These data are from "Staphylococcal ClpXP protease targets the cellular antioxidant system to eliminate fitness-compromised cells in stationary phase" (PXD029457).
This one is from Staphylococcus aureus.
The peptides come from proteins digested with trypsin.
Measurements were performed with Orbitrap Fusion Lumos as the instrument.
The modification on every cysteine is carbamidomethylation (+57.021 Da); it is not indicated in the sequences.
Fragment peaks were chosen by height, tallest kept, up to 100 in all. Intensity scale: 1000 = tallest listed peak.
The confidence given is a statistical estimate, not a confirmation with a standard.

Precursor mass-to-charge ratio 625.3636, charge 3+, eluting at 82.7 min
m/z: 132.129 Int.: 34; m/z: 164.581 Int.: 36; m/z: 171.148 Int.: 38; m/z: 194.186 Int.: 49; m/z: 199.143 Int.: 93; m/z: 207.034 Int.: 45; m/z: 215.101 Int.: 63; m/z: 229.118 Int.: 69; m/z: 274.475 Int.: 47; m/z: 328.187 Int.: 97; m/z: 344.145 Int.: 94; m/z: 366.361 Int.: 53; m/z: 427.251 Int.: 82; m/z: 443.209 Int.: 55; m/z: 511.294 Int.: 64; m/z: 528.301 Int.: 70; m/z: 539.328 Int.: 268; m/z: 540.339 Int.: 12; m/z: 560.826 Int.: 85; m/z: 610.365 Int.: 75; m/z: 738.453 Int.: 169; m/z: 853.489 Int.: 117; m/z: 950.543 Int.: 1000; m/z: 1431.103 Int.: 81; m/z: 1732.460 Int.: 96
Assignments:
y5	539.328
y7 +AK	738.453
y8(2+) +N[Deamidated]	427.251
y9 +P	950.543
y10(2+) +A	511.294
y11(2+) +V	560.826
y12(2+) +V	610.365
b2 +VD	215.101
b3 +L	328.187
b4 +D	443.209
b8	853.489
internal-VV-CO	171.148
internal-VV	199.143
internal-DL	229.118
internal-DLD	344.145
Plausible peptides:
- VDLDLVVVAPN[Deamidated]AKPPVAR - confident
Molecular formula: C85H144N22O25 | Theoretical neutral mass: 1873.0673 Da | Error: +0.9 ppm | Explained intensity: 82% | Protein match: Translation initiation factor IF-3 (infC, P65139) | Protein positions: 45-62 | Organism: Staphylococcus aureus | Neutral mass: 1873.069 Da | Order taken from the database: V1-D2, L5-V6, A12-K13, P14-R18